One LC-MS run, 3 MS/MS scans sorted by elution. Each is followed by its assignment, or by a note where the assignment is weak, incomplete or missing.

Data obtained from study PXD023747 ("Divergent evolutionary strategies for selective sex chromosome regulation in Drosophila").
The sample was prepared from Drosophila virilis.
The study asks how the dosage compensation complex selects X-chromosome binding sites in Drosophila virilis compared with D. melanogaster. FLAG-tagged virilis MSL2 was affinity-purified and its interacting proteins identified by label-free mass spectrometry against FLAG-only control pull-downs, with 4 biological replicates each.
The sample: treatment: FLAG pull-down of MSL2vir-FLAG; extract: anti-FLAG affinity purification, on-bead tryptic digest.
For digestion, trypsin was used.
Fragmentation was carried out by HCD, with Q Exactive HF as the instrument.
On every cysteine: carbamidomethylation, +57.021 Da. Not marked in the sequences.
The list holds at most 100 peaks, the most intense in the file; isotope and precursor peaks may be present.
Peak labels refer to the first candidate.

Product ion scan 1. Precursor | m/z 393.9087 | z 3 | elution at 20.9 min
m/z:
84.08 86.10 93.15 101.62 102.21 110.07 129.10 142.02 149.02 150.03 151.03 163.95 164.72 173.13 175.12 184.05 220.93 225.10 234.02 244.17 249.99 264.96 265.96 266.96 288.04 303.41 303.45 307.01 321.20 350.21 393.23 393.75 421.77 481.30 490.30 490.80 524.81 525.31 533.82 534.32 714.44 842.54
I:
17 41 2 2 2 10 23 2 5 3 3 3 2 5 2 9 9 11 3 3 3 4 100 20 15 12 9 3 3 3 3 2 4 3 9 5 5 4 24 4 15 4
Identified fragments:
ion	m/z
imm(L/I)	86.10
y8++	533.82
y1-H2O+	129.10
imm(K-NH3)	84.08
y5+	714.44
imm(H)	110.07
y7++	490.30
y8-H2O++	524.81
y7++ isotope	490.80
a2+	173.13
y6++	421.77
y6+	842.54
y8++ isotope	534.32
y8-H2O++ isotope	525.31
y2+	244.17
Possible sequences:
1. LSHKWRKPK: very strong, 99%
PTMs: none
Order taken from the database: W5-K7, P8-K9

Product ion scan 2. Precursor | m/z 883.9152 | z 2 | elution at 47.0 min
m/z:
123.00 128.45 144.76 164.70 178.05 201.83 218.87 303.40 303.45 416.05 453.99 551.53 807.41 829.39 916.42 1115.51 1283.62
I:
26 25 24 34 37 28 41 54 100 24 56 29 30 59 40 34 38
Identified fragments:
ion	m/z
y9+	829.39
y10+	916.42
y15+	1283.62
y13+	1115.51
Possible sequences:
1. SGGPAGGPAGAASPGGGMGTPR: weak, 60%

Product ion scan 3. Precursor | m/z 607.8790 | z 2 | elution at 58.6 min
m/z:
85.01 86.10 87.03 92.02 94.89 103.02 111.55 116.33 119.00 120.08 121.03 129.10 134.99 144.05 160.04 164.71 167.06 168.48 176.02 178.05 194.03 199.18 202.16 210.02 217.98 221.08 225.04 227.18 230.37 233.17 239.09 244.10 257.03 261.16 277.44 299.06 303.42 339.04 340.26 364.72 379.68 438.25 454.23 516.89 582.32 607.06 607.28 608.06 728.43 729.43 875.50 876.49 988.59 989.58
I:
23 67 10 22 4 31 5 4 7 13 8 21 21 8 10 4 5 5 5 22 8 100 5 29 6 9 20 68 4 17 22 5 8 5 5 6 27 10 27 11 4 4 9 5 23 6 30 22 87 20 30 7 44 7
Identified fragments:
ion	m/z
a2+	199.18
y6+	728.43
b2+	227.18
imm(L/I)	86.10
y8+	988.59
y7+	875.50
b3+	340.26
internal PINEK	582.32
y1-H2O+	129.10
y6+ isotope	729.43
internal LF-CO	233.17
imm(F)	120.08
y6++	364.72
internal PINE	454.23
internal LF	261.16
internal NE	244.10
y7++	438.25
Possible sequences:
1. LILFPINEKK: strong, 85%
PTMs: none
From protein: Large ribosomal subunit protein eL13 (Dvir\GJ17923, B4M9F1)
Order taken from the database: P5-K10